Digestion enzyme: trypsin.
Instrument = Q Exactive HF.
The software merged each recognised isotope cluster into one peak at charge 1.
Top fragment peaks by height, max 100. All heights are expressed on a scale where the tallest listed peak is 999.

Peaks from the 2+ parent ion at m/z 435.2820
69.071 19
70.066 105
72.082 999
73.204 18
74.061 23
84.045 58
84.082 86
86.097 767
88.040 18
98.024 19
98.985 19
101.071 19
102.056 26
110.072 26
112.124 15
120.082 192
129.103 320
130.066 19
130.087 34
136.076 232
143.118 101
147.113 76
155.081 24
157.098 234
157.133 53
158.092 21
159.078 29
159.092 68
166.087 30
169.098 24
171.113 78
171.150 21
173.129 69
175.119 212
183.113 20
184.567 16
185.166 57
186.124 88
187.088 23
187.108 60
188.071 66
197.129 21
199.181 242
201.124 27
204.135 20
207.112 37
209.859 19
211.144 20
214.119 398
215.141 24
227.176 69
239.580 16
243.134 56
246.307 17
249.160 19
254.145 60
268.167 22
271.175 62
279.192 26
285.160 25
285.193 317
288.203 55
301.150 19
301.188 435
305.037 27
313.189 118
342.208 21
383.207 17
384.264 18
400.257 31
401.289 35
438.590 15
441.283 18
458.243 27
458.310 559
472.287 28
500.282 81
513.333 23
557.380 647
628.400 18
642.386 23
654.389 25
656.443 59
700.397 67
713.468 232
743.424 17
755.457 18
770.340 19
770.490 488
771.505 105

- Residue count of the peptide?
  The peptide is 9 residues long.

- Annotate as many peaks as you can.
  175.12 (y1 +R) | 288.20 (y2 +L) | 401.29 (y3 +I) | 458.31 (y4 +G) | 557.38 (y5 +V) | 279.19 (y5++) | 656.44 (y6 +V) | 713.47 (y7 +G) | 770.49 (y8 +G) | 157.10 (b2 +VG) | 214.12 (b3 +G) | 313.19 (b4 +V) | 158.09 (y1-NH3) | 271.18 (y2-NH3) | 384.26 (y3-NH3) | 441.28 (y4-NH3) | 129.10 (a2) | 186.12 (a3) | 285.19 (a4) | 143.12 (int. GI-CO) | 171.11 (int. GI) | 199.18 (int. IL-CO) | 227.18 (int. IL) | 72.08 (Imm-V) | 86.10 (Imm-L/I)

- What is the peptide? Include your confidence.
  VGGVVGILR
Confidence: 0.99
Alternative assignments: none found

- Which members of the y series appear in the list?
  y1, y2, y3, y4, y5, y6, y7 and y8.

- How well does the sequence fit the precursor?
  Calc. m/z 435.2820, error 0.0 ppm.

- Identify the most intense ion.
  m/z 72.082 is due to Imm-V, that is, the immonium ion of valine.